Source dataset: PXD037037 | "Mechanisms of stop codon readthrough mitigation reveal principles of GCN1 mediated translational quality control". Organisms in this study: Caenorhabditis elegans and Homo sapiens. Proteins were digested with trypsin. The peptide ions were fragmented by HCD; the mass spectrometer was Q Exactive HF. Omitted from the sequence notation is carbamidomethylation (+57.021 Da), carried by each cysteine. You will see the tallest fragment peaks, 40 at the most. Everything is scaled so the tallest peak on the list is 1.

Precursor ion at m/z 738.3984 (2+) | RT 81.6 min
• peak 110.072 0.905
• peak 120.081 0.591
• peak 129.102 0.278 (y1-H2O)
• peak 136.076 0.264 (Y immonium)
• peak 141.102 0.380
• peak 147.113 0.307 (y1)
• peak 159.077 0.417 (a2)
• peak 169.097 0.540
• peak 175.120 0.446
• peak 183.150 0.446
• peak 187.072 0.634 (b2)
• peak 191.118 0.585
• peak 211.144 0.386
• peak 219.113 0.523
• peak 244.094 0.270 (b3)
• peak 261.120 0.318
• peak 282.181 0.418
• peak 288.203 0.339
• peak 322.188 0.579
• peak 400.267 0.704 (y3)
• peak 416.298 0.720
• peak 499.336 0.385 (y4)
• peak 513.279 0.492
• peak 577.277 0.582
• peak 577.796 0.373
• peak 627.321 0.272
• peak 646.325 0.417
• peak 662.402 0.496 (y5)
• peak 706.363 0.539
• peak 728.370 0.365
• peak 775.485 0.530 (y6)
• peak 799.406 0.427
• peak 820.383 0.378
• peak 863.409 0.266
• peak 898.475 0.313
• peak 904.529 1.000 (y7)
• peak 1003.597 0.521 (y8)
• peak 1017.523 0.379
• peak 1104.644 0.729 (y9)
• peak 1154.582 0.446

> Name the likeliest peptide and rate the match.
#1 DAGQTVELYVPRK (confidence 0.99)

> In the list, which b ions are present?
b2 and b3.

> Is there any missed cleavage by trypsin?
No cut occurred after R12, so the count is 1.